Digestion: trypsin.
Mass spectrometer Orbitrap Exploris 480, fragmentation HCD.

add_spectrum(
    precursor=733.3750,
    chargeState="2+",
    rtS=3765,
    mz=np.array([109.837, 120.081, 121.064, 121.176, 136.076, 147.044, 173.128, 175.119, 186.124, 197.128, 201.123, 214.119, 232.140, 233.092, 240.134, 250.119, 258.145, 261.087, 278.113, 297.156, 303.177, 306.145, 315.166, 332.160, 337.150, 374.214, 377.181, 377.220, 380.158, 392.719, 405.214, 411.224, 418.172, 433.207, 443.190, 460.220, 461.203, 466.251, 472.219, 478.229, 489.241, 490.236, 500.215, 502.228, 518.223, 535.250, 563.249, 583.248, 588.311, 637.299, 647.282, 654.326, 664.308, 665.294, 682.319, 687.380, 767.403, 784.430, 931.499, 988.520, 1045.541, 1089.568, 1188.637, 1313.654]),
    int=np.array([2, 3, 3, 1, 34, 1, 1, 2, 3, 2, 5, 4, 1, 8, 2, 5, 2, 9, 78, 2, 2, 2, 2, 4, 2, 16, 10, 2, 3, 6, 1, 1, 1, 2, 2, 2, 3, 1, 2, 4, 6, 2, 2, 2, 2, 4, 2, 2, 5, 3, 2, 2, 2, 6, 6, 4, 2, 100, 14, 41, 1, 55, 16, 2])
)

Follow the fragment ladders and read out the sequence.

From precursor m/z 733.3750 and charge 2+, the neutral mass comes to 1464.735 Da.

y series, reading in from the C-terminus, initial value water plus a proton (19.018):
y1 175.119: +156.101 = R
y2 232.140: +57.021 = G
y3 303.177: +71.037 = A
y4 374.214: +71.037 = A
y5 489.241: +115.027 = D
y6 588.311: +99.070 = V
y7 687.380: +99.069 = V
y8 784.430: +97.050 = P
y9 931.499: +147.069 = F
y10 988.520: +57.021 = G
y11 1089.568: +101.048 = T
y12 1188.637: +99.069 = V
Step from the final y ion to the whole peptide (MH+): 277.11 = a gap (could be N + Y, in either order)

b series, N-terminal end first, starting from the mass of a proton (1.007):
b2 278.113: +277.106 = a gap (could be N + Y, in either order)
b3 377.181: +99.068 = V
b4 478.229: +101.048 = T
b5 535.250: +57.021 = G
b6 682.319: +147.069 = F

What the steps support is (277.106 Da)VTGFPVVDAAGR; they leave the rest open.

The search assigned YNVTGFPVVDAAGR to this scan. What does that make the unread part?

Gap 277.106 -> YN (277.106)
Its calculated mass is 1464.736 Da, and the precursor gives 1464.735.

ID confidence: 99%
Peaks accounted for: 784.430 (y8), 278.113 (b2), 1089.568 (y11), 988.520 (y10), 136.076 (Y immonium), 1188.637 (y12), 374.214 (y4), 931.499 (y9), 377.181 (b3), 261.087 (b2-NH3), 392.719 (y8²⁺), 489.241 (y5), 665.294 (b6-NH3), 682.319 (b6), 588.311 (y6), 201.123 (internal VT), 250.119 (a2), 478.229 (b4), 535.250 (b5), 687.380 (y7), 214.119 (internal NV), 186.124 (internal NV-CO), 120.081 (F immonium), 461.203 (b4-NH3), 306.145 (internal TGF), 175.119 (y1), 654.326 (a6), 303.177 (y3), 767.403 (y8-NH3), 518.223 (b5-NH3), 297.156 (internal NVT-H2O), 258.145 (internal VTG), 315.166 (internal NVT), 460.220 (b4-H2O), 240.134 (internal VTG-H2O), 664.308 (b6-H2O), 472.219 (y5-NH3), 197.128 (internal PV), 411.224 (internal PVVD), 173.128 (internal VT-CO), 232.140 (y2), 466.251 (y9²⁺), 405.214 (internal VTGF)